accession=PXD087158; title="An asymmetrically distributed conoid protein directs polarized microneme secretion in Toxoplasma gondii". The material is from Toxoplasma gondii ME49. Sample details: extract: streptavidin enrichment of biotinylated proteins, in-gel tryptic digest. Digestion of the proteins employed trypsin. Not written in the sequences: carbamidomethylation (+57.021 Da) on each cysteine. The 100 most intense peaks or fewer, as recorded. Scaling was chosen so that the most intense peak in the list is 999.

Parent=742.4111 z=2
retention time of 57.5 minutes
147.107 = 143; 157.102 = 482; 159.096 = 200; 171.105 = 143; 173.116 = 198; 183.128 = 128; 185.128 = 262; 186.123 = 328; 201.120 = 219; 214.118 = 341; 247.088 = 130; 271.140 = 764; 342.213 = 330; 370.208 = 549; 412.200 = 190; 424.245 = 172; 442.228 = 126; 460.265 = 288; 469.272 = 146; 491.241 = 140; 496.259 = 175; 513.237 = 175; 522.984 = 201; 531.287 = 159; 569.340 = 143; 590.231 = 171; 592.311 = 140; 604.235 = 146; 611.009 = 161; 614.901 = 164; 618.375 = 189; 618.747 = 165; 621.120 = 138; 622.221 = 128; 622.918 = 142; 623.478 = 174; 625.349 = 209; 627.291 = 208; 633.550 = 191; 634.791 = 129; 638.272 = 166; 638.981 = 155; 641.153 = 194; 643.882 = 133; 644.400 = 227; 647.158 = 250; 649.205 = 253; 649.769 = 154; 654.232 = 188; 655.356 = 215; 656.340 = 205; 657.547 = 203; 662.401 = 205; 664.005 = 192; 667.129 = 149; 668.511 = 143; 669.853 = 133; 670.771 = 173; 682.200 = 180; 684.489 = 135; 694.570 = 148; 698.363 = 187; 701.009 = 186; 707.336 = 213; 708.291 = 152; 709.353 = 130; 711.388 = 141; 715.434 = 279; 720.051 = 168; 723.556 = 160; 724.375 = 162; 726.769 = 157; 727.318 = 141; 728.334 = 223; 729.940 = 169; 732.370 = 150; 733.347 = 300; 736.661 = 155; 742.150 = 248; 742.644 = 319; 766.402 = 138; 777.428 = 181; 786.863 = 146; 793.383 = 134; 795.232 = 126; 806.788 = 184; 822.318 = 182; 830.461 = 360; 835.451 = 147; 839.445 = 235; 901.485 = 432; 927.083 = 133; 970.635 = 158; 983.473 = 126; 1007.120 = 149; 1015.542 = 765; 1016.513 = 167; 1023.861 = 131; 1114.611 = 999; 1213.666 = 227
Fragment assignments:
ion	m/z
y6	644.400
y7 +A	715.434
y8 +D	830.461
y10 +NA	1015.542
y11 +V	1114.611
y12 +V	1213.666
b3 +GVN	271.140
b4 +V	370.208
b5 +V	469.272
y13-H2O 2+	655.356
a4	342.213
Rank 1: GVNVVNADALAAIEK
Match confidence: confident, 99%
Mods: none | Formula: C64H110N18O22 | Share of listed intensity explained: 23% | Backbone bonds with an ion: 6 of 14 | Source protein: Elongation factor Tu GTP binding domain-containing protein (TGME49_222070, S8FB55) | Residues: 351-365 | Species: Toxoplasma gondii | Measured neutral mass: 1482.808 Da | Residues whose order the peaks leave open: G1-N3, N6-A7, L10-K15